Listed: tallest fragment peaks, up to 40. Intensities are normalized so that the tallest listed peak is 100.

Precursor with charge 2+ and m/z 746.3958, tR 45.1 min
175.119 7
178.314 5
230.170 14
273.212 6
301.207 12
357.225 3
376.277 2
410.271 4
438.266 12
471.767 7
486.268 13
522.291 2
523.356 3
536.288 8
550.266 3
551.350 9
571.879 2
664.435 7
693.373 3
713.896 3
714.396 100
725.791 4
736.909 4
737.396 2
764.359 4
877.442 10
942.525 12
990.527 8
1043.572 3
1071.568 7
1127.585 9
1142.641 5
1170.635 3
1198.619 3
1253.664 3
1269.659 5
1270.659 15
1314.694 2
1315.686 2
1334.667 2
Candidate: (tmt)-AHILYDEVM(ox)R (99%)
Mods: a TMT 6/10/11-plex tag on the N-terminus and oxidation on M9
Calculated monoisotopic mass: 1490.7754 Da
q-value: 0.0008
Specificity: one end was not made by the enzyme
Order taken from the database: Y5-D6
Peak assignments: 175.119 y1 +R; 550.266 y4 +EVM(ox); 301.207 b1 +(tmt)-A; 438.266 b2 +H; 551.350 b3 +I; 664.435 b4 +L; 942.525 b6 +YD; 471.767 b6(2+); 1071.568 b7 +E; 536.288 b7(2+); 1170.635 b8 +V; 357.225 y3-CH4SO; 486.268 y4-CH4SO; 764.359 y6-CH4SO; 877.442 y7-CH4SO; 990.527 y8-CH4SO; 1127.585 y9-CH4SO; 273.212 a1; 410.271 a2; 523.356 a3; 1043.572 a7; 1142.641 a8; 714.396 parent-CH4SO(2+); 737.396 parent-H2O(2+); 230.170 intact tag

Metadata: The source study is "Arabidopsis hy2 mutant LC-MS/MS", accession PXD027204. Sample species: Arabidopsis thaliana. Sample conditions: strain: Col-4; material: seedlings; genotype: wild type; medium: half-strength Murashige and Skoog, 1% sucrose, agar; fraction: 5. Enzymatic digestion was performed using trypsin. Mass spectrometer Orbitrap Fusion Lumos, fragmentation HCD.